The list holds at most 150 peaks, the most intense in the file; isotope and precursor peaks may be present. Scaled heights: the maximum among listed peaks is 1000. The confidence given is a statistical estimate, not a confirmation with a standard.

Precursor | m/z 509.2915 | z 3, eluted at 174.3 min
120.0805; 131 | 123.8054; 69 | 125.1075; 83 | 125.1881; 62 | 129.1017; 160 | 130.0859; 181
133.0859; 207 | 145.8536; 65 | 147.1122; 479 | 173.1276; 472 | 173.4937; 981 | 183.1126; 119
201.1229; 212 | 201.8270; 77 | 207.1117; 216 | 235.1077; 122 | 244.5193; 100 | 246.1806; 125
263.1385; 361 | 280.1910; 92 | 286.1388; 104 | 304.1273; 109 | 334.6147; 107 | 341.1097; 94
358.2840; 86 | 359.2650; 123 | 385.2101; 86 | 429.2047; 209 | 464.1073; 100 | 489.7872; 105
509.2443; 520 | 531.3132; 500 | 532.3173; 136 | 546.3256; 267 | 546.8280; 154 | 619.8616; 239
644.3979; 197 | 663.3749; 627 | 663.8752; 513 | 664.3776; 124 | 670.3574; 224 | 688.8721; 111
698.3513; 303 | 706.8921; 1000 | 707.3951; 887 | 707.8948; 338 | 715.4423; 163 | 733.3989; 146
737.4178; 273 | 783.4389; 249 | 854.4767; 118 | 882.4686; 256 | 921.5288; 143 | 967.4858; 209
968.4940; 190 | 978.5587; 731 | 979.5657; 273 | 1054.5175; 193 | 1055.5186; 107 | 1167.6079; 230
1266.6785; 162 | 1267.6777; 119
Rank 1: none found

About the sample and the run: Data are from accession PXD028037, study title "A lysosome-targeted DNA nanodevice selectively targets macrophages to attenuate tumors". Source species: Mus musculus. The enzyme used for digestion was trypsin. Precursors were fragmented using HCD; instrument: Orbitrap Fusion Lumos.